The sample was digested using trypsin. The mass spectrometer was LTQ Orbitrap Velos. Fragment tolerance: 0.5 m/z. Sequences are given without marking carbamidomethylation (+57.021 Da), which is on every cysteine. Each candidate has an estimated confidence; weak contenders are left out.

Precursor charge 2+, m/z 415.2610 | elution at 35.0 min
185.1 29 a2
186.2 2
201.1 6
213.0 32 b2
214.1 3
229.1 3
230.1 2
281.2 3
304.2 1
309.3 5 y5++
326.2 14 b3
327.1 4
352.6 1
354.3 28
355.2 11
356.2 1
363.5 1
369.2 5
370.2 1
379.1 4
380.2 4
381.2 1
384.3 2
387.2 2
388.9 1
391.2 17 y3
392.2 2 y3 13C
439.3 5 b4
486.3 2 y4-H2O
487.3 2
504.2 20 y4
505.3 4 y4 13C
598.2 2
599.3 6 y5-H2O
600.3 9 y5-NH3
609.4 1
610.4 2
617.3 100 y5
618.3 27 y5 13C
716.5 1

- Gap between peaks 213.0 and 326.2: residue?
  The gap amounts to 113.2; the matching residue is leucine or isoleucine (L/I) at residue mass 113.1.

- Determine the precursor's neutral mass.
  By the relation M = (m/z − 1.00728) × 2, M is 828.507 Da.

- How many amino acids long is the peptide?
  It has 7 residues.

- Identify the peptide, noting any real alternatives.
  LVLLSER (prob. 99%)

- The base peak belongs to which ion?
  At m/z 617.3: y5, corresponding to the last 5 residues (LLSER), charge 1+.

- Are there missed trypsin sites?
  No missed cleavages.

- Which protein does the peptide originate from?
  Epididymis-specific alpha-mannosidase (MAN2B2, Q9Y2E5), residues 771 to 777.

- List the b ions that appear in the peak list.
  b2, b3 and b4.